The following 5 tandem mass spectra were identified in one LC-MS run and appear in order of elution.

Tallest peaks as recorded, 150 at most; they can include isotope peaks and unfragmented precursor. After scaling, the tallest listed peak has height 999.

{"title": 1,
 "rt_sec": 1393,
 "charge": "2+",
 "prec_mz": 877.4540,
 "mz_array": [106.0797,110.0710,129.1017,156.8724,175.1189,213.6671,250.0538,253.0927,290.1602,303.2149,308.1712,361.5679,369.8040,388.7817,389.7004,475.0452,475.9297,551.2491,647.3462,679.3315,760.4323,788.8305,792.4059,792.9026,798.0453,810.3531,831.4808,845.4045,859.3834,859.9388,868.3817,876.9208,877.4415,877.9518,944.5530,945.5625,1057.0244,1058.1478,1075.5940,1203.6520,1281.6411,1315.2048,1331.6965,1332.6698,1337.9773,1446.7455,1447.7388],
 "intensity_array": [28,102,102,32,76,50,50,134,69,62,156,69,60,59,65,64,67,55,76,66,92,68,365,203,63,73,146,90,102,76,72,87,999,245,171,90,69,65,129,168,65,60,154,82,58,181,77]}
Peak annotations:
175.1189 → y1
303.2149 → y2
647.3462 → y5
760.4323 → y6
831.4808 → y7
944.5530 → y8
1075.5940 → y9
1203.6520 → y10
1331.6965 → y11
1446.7455 → y12
792.4059 → y13++
308.1712 → b3
551.2491 → b5
810.3531 → b7
290.1602 → b3-H2O
253.0927 → HD internal
110.0710 → imm. H
792.9026 → y13++ 13C
945.5625 → y8 13C
1447.7388 → y12 13C
Top hit: AVHDQQMLALSEQKR
Estimated probability: 99%
Not ruled out: n/a
Monoisotopic mass: 1752.8941 Da
Mass error: -0.4 ppm
Neutral mass: 1752.893 Da

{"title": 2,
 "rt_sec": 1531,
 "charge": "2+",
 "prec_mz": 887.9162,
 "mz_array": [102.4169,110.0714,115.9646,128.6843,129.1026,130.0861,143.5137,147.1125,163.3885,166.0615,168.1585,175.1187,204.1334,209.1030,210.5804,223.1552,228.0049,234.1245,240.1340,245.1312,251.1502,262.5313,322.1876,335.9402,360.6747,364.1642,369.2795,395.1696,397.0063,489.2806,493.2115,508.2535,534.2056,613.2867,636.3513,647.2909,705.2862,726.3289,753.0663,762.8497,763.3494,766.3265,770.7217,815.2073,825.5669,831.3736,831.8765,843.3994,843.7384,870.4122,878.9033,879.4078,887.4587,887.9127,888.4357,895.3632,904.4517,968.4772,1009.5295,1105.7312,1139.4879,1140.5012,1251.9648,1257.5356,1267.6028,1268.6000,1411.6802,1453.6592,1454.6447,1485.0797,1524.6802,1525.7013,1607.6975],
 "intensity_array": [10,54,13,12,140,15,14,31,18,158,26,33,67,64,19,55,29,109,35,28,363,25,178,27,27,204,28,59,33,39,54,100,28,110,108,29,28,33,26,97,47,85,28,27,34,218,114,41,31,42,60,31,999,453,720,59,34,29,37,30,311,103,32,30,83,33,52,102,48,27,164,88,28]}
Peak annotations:
147.1125 → y1
204.1334 → y2
364.1642 → y3
493.2115 → y4
766.3265 → y6
895.3632 → y7
1139.4879 → y9
1267.6028 → y10
1453.6592 → y12
1524.6802 → y13
762.8497 → y13++
831.3736 → y14++
251.1502 → b2
322.1876 → b3
508.2535 → b5
636.3513 → b6
1009.5295 → b9
1411.6802 → b12
129.1026 → y1-H2O
130.0861 → y1-NH3
223.1552 → a2
878.9033 → precursor-H2O++
887.9127 → precursor++
209.1030 → HA internal
245.1312 → PF internal
395.1696 → HAGE internal
534.2056 → PFEC[+57.0215] internal
647.2909 → PFEC[+57.0215]L internal
110.0714 → imm. H
763.3494 → y13++ 13C
831.8765 → y14++ 13C
879.4078 → precursor-H2O++ 13C
1140.5012 → y9 13C
1268.6000 → y10 13C
Top hit: IHAGEKPFEC[+57.0215]LEC[+57.0215]GK
Estimated probability: 99%
Not ruled out: n/a
Monoisotopic mass: 1773.8178 Da
Mass error: +0.0 ppm
Neutral mass: 1773.818 Da

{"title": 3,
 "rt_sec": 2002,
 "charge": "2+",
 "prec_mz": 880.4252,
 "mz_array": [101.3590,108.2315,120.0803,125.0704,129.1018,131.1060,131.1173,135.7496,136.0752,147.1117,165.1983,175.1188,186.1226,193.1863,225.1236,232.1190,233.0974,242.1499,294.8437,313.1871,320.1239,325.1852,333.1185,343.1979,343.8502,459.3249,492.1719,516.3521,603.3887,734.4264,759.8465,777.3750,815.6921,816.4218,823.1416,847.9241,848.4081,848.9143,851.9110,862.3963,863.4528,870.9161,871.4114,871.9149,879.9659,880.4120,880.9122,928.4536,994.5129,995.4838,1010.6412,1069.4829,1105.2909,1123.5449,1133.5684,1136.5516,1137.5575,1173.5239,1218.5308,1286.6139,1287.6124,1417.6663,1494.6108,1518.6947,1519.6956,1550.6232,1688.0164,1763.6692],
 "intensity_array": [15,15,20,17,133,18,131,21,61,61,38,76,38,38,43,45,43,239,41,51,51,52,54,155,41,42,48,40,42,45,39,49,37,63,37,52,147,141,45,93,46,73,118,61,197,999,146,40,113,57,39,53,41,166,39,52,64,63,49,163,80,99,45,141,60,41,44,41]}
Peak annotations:
147.1117 → y1
459.3249 → y4
516.3521 → y5
603.3887 → y6
734.4264 → y7
863.4528 → y8
994.5129 → y9
1123.5449 → y10
1286.6139 → y11
1417.6663 → y12
1518.6947 → y13
759.8465 → y13++
242.1499 → b2
343.1979 → b3
129.1018 → y1-H2O
225.1236 → b2-NH3
325.1852 → b3-H2O
871.4114 → precursor-H2O++
186.1226 → GK internal
233.0974 → TM internal
136.0752 → imm. Y
871.9149 → precursor-H2O++ 13C
1287.6124 → y11 13C
1519.6956 → y13 13C
Top hit: LQTMYEMEMSGKIAK
Estimated probability: 99%
Not ruled out: n/a
Monoisotopic mass: 1758.8354 Da
Mass error: +0.2 ppm
Neutral mass: 1758.836 Da

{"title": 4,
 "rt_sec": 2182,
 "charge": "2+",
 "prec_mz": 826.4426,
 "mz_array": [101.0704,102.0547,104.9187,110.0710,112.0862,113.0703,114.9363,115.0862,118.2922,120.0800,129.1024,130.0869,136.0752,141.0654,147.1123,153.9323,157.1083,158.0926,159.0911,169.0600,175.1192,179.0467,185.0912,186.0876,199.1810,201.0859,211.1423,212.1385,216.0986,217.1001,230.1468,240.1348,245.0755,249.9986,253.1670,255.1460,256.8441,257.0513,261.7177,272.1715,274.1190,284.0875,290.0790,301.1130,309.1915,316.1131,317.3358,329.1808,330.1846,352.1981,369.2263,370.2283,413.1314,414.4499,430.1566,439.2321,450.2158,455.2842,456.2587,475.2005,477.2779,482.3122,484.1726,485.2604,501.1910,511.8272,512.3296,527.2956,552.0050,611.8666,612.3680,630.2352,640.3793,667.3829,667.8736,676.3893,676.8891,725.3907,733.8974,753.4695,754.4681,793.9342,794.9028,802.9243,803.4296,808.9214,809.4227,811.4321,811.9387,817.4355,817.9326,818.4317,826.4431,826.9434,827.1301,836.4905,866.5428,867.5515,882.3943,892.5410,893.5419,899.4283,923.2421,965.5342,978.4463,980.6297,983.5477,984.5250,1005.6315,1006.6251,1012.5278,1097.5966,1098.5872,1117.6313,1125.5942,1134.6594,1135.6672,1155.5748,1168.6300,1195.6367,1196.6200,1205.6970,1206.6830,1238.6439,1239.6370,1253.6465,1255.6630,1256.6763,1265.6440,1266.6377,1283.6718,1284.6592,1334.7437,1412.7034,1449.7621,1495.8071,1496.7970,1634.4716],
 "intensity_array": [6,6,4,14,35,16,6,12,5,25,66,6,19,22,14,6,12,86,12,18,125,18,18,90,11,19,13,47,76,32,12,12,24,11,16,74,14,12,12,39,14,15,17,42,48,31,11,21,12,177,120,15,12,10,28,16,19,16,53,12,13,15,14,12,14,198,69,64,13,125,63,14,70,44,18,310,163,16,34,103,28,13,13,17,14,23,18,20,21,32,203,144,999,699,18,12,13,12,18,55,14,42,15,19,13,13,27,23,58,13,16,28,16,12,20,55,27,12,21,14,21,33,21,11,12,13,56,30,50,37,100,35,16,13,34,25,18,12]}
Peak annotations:
175.1192 → y1
272.1715 → y2
369.2263 → y3
456.2587 → y4
527.2956 → y5
640.3793 → y6
753.4695 → y7
455.2842 → y8++
511.8272 → y9++
611.8666 → y11++
676.3893 → y12++
733.8974 → y13++
186.0876 → b2
301.1130 → b3
430.1566 → b4
501.1910 → b5
630.2352 → b6
899.4283 → b8
450.2158 → b8++
1125.5942 → b10
1196.6200 → b11
1283.6718 → b12
157.1083 → y1-H2O
255.1460 → y2-NH3
352.1981 → y3-NH3
439.2321 → y4-NH3
892.5410 → y8-NH3
1005.6315 → y9-NH3
1134.6594 → y10-NH3
1205.6970 → y11-NH3
1334.7437 → y12-NH3
667.3829 → y12-H2O++
667.8736 → y12-NH3++
1449.7621 → y13-NH3
725.3907 → y13-NH3++
169.0600 → b2-NH3
284.0875 → b3-NH3
413.1314 → b4-NH3
484.1726 → b5-NH3
882.3943 → b8-NH3
1265.6440 → b12-H2O
158.0926 → a2
1097.5966 → a10
1168.6300 → a11
1255.6630 → a12
817.4355 → precursor-H2O++
817.9326 → precursor-NH3++
826.4431 → precursor++
185.0912 → SP internal
201.0859 → EA internal
245.0755 → DE internal
316.1131 → ADE internal
102.0547 → imm. E
112.0862 → imm. R-NH3
370.2283 → y3 13C
512.3296 → y9++ 13C
612.3680 → y11++ 13C
676.8891 → y12++ 13C
754.4681 → y7 13C
818.4317 → precursor-NH3++ 13C
826.9434 → precursor++ 13C
893.5419 → y8-NH3 13C
1135.6672 → y10-NH3 13C
1256.6763 → a12 13C
1266.6377 → b12-H2O 13C
Top hit: NADEAELRLLASPPR
Estimated probability: 99%
Not ruled out: n/a
Monoisotopic mass: 1650.8689 Da
Mass error: +1.0 ppm
Neutral mass: 1650.871 Da

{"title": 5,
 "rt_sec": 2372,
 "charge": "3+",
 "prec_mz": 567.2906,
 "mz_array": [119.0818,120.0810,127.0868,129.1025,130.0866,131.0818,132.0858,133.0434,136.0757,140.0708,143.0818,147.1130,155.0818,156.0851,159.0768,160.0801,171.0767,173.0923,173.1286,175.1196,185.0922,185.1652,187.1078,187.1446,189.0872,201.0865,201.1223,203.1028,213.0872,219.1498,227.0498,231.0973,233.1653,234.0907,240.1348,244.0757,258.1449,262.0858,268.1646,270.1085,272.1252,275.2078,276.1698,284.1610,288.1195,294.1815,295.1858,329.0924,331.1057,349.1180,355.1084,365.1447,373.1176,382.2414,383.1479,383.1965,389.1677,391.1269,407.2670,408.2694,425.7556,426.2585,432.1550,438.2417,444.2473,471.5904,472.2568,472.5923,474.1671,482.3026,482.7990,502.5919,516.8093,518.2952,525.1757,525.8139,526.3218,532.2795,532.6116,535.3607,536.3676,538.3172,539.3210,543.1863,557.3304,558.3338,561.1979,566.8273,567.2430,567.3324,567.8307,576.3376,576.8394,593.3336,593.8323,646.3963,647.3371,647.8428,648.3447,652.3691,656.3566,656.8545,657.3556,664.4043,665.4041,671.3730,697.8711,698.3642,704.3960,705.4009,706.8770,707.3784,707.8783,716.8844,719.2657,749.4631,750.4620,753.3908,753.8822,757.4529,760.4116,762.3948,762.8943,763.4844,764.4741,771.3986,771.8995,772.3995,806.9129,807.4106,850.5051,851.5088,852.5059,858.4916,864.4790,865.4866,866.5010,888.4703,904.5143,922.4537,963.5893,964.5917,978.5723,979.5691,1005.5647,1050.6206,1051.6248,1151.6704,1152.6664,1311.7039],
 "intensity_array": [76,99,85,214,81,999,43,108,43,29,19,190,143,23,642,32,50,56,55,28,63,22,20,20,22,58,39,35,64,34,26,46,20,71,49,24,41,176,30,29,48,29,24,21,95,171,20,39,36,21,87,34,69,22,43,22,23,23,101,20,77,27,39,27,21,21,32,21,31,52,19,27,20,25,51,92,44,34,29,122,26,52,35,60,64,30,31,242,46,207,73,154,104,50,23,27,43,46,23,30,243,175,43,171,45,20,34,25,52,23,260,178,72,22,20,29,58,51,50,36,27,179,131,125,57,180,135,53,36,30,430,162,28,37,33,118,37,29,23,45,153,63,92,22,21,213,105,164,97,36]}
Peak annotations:
147.1130 → y1
294.1815 → y2
407.2670 → y3
535.3607 → y4
664.4043 → y5
382.2414 → y6++
850.5051 → y7
425.7556 → y7++
963.5893 → y8
482.3026 → y8++
1050.6206 → y9
525.8139 → y9++
1151.6704 → y10
576.3376 → y10++
1311.7039 → y11
656.3566 → y11++
706.8770 → y12++
471.5904 → y12+++
771.3986 → y13++
806.9129 → y14++
159.0768 → b2
288.1195 → b3
389.1677 → b4
129.1025 → y1-H2O
130.0866 → y1-NH3
276.1698 → y2-H2O
646.3963 → y5-H2O
516.8093 → y9-H2O++
647.8428 → y11-NH3++
697.8711 → y12-H2O++
698.3642 → y12-NH3++
762.3948 → y13-H2O++
270.1085 → b3-H2O
719.2657 → b7-H2O
131.0818 → a2
171.0767 → TS-H2O internal
173.0923 → AE-CO internal
173.1286 → SL-CO internal
187.1078 → SV internal
189.0872 → TS internal
201.0865 → AE internal
201.1223 → SL internal
203.1028 → ET-CO internal
213.0872 → ET-H2O internal
231.0973 → ET internal
234.0907 → TC[+57.0215]-CO internal
240.1348 → EK-H2O internal
244.0757 → TC[+57.0215]-H2O internal
258.1449 → EK internal
262.0858 → TC[+57.0215] internal
331.1057 → C[+57.0215]TS-H2O internal
349.1180 → C[+57.0215]TS internal
373.1176 → ETC[+57.0215]-H2O internal
391.1269 → ETC[+57.0215] internal
444.2473 → SVEK internal
518.2952 → EKLF internal
120.0810 → imm. F
133.0434 → imm. C(cam)
132.0858 → a2 13C
160.0801 → b2 13C
295.1858 → y2 13C
408.2694 → y3 13C
426.2585 → y7++ 13C
536.3676 → y4 13C
576.8394 → y10++ 13C
648.3447 → y11-NH3++ 13C
656.8545 → y11++ 13C
657.3556 → y11++ 13C2
665.4041 → y5 13C
707.3784 → y12++ 13C
707.8783 → y12++ 13C2
762.8943 → y13-H2O++ 13C
771.8995 → y13++ 13C
772.3995 → y13++ 13C2
807.4106 → y14++ 13C
851.5088 → y7 13C
852.5059 → y7 13C2
964.5917 → y8 13C
1051.6248 → y9 13C
1152.6664 → y10 13C
Top hit: SAETC[+57.0215]TSLSVEKLFK
Estimated probability: 99%
Not ruled out: n/a
Monoisotopic mass: 1698.8498 Da
Mass error: +0.1 ppm
Neutral mass: 1698.850 Da

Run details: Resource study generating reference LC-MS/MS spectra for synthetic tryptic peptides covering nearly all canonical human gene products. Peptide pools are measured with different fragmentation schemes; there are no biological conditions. Conditions of this sample: run type: standard. Fragmentation was carried out by HCD. Origin: chemical peptide synthesis.